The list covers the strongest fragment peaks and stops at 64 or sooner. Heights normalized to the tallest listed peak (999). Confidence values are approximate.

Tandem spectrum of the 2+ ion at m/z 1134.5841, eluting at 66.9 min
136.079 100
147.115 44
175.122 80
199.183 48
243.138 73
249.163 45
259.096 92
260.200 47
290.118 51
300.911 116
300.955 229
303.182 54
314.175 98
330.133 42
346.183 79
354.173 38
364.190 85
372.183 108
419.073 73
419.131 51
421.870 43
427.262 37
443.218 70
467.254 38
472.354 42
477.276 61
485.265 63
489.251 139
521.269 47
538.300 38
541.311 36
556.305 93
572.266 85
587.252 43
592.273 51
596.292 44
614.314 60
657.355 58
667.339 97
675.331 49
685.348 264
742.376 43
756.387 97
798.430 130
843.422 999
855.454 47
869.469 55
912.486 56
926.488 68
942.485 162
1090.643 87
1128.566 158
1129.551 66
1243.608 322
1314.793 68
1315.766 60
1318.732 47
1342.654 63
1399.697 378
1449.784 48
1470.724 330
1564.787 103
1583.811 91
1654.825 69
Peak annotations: 175.122 [y1], 303.182 [y2], 489.251 [y4], 675.331 [y5], 843.422 [y7], 942.485 [y8], 1128.566 [y9], 1243.608 [y10], 1342.654 [y11], 1399.697 [y12], 1470.724 [y13], 1583.811 [y14], 1654.825 [y15], 259.096 [b2], 372.183 [b3], 485.265 [b4], 614.314 [b5], 685.348 [b6], 798.430 [b7], 869.469 [b8], 926.488 [b9], 354.173 [b3-18], 467.254 [b4-18], 596.292 [b5-18], 667.339 [b6-18], 657.355 [a6], 243.138 [int(EI)], 314.175 [int(LEA)], 427.262 [int(ILEA)]
Peptide call: EEILEAIAGVDWVPAWGEQR - firm
Elemental formula: C103H154N26O32; Calculated mass: 2267.1222 Da; Error: +13.8 ppm; Explained intensity: 64%; Cleavages seen: 16 of 19; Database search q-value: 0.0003; Organism: Brochothrix thermosphacta; Precursor neutral mass: 2267.154 Da; Order not shown by the fragments: P14-A15, G17-E18

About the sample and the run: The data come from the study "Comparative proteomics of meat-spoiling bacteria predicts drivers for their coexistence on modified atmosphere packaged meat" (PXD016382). Experimental condition: material: bacterial cells; medium: meat simulation medium; time: exponential growth phase. Peptides were produced with trypsin as the protease. Acquisition: HCD on Q Exactive HF-X.